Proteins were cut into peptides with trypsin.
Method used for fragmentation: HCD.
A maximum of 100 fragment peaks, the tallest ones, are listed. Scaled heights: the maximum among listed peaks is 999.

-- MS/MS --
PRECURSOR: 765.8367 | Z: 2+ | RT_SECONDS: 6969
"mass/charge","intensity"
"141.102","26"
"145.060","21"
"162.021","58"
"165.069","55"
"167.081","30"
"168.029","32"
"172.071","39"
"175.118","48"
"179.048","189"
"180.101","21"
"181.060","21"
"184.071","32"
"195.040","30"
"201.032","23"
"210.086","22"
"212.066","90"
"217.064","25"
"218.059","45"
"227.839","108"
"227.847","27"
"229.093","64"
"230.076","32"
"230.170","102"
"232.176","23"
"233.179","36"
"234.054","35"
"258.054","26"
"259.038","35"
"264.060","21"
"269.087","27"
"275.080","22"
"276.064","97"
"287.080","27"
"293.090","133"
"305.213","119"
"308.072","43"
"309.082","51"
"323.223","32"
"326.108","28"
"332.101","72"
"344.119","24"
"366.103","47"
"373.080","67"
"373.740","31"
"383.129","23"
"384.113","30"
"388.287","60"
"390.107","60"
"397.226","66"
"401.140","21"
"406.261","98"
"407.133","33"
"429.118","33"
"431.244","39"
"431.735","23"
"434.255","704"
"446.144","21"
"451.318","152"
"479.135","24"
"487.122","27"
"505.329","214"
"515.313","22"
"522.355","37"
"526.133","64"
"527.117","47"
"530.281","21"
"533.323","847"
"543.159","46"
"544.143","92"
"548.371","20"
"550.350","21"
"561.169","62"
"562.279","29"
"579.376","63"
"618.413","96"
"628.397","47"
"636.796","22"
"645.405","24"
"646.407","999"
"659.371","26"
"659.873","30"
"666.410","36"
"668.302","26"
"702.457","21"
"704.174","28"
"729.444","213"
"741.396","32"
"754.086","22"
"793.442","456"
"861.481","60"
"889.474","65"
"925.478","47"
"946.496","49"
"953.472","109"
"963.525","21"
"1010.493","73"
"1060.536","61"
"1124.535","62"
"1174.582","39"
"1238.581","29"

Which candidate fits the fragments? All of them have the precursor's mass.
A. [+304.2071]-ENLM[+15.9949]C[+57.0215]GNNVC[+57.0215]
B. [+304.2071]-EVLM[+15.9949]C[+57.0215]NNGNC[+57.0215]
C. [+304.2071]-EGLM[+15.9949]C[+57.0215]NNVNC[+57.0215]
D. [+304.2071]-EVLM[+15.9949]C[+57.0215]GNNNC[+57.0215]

Option: D; peptide: [+304.2071]-EVLM[+15.9949]C[+57.0215]GNNNC[+57.0215]. How many b and y ions does each candidate match? 2 for A, 8 for B, 4 for C and 11 for D.

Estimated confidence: very strong
Assigned peaks:
mz,ion
172.071,internal GN
179.048,y(1)
218.059,internal C[+57.0215]G
229.093,internal NN
275.080,y(2)-H2O
276.064,y(2)-NH3
293.090,y(2)
305.213,intact tag
308.072,internal M[+15.9949]C[+57.0215]
332.101,internal C[+57.0215]GN
390.107,y(3)-NH3
406.261,a(1)
407.133,y(3)
434.255,b(1)
446.144,internal C[+57.0215]GNN
479.135,internal M[+15.9949]C[+57.0215]GN
505.329,a(2)
515.313,b(2)-H2O
533.323,b(2)
561.169,y(5)-NH3
618.413,a(3)
628.397,b(3)-H2O
646.407,b(3)
729.444,b(4)-CH4SO
793.442,b(4)
889.474,b(5)-CH4SO
925.478,a(5)
946.496,b(6)-CH4SO
953.472,b(5)
1010.493,b(6)
1060.536,b(7)-CH4SO
1124.535,b(7)
1174.582,b(8)-CH4SO
1238.581,b(8)